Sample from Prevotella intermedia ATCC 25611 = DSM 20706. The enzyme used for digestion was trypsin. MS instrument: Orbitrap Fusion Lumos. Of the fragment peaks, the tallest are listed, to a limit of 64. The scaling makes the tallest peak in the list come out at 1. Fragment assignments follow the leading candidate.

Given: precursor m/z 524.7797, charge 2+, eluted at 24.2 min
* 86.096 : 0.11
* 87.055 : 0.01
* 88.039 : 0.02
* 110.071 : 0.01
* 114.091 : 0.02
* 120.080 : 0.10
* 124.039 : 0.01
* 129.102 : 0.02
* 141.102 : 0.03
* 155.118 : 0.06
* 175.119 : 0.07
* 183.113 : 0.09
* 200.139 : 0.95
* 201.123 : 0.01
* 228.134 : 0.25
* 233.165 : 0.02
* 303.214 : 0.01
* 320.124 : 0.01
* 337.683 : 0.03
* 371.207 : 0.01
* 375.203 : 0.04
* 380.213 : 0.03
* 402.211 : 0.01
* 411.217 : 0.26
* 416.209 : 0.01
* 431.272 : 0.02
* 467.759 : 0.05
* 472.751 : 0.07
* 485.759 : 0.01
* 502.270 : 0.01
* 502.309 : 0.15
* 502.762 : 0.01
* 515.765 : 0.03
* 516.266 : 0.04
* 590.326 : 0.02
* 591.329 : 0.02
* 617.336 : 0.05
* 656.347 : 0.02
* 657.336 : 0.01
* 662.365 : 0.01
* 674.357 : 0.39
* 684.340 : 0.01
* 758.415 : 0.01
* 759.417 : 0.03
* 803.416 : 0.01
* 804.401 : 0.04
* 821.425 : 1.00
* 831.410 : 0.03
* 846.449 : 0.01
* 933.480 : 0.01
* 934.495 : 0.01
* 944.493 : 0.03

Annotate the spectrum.
175.12 = y1 +R, 303.21 = y2 +K, 431.27 = y3 +Q, 502.31 = y4 +A, 617.34 = y5 +D, 674.36 = y6 +G, 337.68 = y6^2+, 821.43 = y7 +F, 411.22 = y7^2+, 467.76 = y8^2+ +I, 228.13 = b2 +NI, 375.20 = b3 +F, 656.35 = y6-H2O, 657.34 = y6-NH3, 803.42 = y7-H2O, 804.40 = y7-NH3, 402.21 = y7-H2O^2+, 87.06 = a1, 200.14 = a2, 516.27 = parent-NH3^2+, 320.12 = int. FGD, 86.10 = imm. L/I, 88.04 = imm. D, 120.08 = imm. F

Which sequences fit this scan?
NIFGDAQKR (99%)

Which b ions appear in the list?
b2 and b3.

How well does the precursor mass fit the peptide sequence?
We calculate m/z 524.7803, so the error is -1.2 ppm.

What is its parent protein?
Gliding motility protein GldN (CTM58_06750, A0A2M8TV36), residues 283 to 291 (not unique: other genes encoding it, 10).